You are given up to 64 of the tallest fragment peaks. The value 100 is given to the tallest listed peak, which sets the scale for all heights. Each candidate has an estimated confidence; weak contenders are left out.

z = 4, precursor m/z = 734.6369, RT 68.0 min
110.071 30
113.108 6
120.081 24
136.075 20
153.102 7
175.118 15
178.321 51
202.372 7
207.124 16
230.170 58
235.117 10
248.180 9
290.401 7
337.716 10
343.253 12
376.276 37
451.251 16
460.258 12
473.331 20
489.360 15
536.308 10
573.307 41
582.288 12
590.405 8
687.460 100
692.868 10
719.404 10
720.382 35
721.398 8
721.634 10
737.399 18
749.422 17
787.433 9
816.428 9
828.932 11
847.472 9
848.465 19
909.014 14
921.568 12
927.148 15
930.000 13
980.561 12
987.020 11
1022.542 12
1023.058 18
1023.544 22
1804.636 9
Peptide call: IDDFK[+229.1629]AEDFQIEGYNPHPTIK[+229.1629]
Reliability: 0.99
Modifications: a TMT 6/10/11-plex tag on K5 and a TMT 6/10/11-plex tag on K21 | Error: +0.5 ppm | Explained intensity: 46% | Cleavages seen: 10 of 20 | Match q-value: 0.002 | Neutral mass: 2934.518 Da | Residues the ladder does not order: I1-K5, E7-D8, F9-Q10, E12-N15, P16-H17
Annotation: 110.07 (H immonium), 120.08 (F immonium), 136.08 (Y immonium), 230.17 (cleaved tag), 376.28 (y(1)), 451.25 (b(6)-H2O++), 460.26 (b(6)++), 489.36 (y(2)), 582.29 (b(8)++), 590.41 (y(3)), 687.46 (y(4)), 692.87 (y(10)++), 749.42 (y(11)++), 848.47 (b(5)), 921.57 (y(6))

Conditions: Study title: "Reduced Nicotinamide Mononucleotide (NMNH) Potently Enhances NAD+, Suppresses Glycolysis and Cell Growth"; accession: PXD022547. The sample was prepared from Homo sapiens. Sample details: material: cultured cells. Proteolysis was carried out with trypsin. Instrument: Orbitrap Fusion Lumos (fragmentation by HCD).